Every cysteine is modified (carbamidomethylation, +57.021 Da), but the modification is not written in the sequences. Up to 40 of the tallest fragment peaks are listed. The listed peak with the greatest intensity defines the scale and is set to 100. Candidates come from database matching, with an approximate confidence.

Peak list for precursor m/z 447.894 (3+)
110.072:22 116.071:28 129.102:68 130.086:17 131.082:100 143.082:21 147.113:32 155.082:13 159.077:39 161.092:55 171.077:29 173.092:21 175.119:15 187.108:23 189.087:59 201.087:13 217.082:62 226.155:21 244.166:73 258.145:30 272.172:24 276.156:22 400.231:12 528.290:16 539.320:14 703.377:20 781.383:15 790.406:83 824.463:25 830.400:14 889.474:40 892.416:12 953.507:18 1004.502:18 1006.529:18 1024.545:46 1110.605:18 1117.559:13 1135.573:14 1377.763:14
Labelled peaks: y(1) at 147.113, y(2) at 244.166, y(5) at 539.320, y(7) at 824.463, y(8) at 953.507, y(9) at 1024.545, b(2) at 189.087, y(1)-H2O at 129.102, y(1)-NH3 at 130.086, y(2)-H2O at 226.155, y(9)-H2O at 1006.529, y(10)-H2O at 1135.573, b(2)-H2O at 171.077, a(2) at 161.092
Peptide: TSEAEERPPTPK
Assignment confidence: very high, 99%
Mods: none; Theoretical neutral mass: 1340.6572 Da; Explained intensity: 41%; Backbone bonds with an ion: 7 of 11; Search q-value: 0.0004

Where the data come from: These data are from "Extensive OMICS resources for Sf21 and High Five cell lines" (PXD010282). Species in the dataset: Spodoptera frugiperda and Trichoplusia ni. Recorded for this sample: strain: Sf21; material: cells; extract: tryptic peptides, high pH reversed-phase prefractionated; method: MaxQuant Andromeda peak list, HCD FTMS. Proteolysis: trypsin. Charge deconvolution was applied to those fragments whose charge was readable.